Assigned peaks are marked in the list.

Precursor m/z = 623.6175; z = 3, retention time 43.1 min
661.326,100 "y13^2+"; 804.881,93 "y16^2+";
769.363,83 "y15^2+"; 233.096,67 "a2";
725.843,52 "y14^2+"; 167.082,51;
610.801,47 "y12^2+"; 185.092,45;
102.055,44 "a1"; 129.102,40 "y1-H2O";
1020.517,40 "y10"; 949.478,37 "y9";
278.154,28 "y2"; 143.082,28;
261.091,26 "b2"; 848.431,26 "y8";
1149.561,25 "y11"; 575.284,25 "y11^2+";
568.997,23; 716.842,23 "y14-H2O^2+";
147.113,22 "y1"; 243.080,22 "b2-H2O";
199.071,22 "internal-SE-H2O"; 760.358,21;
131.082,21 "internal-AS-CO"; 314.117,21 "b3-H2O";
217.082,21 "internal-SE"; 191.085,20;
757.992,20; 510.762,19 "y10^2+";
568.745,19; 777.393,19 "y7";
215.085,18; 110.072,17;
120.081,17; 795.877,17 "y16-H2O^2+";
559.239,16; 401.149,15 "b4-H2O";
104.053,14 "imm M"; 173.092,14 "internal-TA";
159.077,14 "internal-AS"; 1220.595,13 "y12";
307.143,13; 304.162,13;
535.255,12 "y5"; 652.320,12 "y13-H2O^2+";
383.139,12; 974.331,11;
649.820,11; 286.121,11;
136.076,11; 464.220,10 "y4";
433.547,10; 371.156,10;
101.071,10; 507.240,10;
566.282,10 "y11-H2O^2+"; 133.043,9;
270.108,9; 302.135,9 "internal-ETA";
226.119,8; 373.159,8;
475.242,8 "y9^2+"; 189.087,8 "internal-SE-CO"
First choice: EMASETAEATANKAGEMK (99%)
PTMs: none
Formula: C74H125N21O31S2
Theoretical neutral mass: 1867.8292 Da
Matched intensity: 71%
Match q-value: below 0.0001
Order taken from the database: E1-M2, N12-K13, G15-E16

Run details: Sample conditions: material: tempeh; extract: SDS lysate, S-Trap tryptic peptides. Protein cleavage by trypsin. Fragmentation was carried out by HCD, with Orbitrap Exploris 480 as the instrument.